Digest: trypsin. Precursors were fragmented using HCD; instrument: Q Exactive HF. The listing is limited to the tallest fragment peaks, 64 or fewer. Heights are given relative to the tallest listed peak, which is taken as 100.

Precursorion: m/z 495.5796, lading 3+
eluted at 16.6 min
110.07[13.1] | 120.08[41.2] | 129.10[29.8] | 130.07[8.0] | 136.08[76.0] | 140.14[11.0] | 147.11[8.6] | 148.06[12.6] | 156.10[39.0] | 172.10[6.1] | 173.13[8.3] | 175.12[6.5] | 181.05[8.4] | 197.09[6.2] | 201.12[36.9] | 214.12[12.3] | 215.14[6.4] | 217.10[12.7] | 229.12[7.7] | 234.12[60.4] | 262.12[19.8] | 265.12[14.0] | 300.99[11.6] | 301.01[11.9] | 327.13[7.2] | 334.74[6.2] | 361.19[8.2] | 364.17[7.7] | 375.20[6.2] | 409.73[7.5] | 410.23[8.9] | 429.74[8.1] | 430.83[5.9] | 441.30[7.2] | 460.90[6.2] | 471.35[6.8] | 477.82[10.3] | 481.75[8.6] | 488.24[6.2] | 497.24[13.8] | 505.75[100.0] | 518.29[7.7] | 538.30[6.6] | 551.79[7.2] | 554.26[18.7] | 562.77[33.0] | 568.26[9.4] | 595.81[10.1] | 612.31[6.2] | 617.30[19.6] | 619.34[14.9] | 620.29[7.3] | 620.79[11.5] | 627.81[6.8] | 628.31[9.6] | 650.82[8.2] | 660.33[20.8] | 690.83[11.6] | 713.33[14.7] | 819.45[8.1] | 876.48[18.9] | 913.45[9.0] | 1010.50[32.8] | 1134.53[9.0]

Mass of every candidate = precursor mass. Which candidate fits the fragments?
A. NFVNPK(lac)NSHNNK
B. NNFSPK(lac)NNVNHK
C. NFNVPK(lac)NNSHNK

A (NFVNPK(lac)NSHNNK).

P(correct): 90%
Fragment assignments: 110.07 [imm(H)], 120.08 [imm(F)], 129.10 [y1-H2O+], 147.11 [y1+], 234.12 [a2+], 262.12 [b2+], 361.19 [b3+], 375.20 [y3+], 497.24 [y8-NH3++], 505.75 [y8++], 562.77 [y9++], 612.31 [y10++], 713.33 [y6+], 913.45 [y7+], 1010.50 [y8+]